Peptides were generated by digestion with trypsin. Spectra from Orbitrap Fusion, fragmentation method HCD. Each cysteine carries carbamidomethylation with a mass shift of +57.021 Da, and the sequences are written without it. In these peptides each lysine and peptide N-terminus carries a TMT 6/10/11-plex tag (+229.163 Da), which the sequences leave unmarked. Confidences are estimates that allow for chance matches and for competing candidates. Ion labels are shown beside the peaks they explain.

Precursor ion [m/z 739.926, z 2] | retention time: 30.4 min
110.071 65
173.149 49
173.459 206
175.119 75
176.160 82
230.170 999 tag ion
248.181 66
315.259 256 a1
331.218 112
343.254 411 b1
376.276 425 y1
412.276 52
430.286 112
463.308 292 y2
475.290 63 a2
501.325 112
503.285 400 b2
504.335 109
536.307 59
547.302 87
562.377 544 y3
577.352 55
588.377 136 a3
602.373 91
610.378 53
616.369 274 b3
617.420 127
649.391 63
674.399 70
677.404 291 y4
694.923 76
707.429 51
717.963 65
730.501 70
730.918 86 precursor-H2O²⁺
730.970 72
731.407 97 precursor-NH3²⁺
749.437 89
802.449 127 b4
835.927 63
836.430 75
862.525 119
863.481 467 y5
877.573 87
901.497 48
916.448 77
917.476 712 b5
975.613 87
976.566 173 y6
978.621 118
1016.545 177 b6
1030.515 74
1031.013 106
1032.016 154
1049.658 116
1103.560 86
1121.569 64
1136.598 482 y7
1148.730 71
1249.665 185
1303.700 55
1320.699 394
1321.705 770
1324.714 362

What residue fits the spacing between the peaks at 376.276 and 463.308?
The two peaks differ by 87.032; this matches serine (S), residue mass 87.032.

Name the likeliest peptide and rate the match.
ICIWDVSK - 0.99

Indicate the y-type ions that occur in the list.
y1, y2, y3, y4, y5, y6 and y7.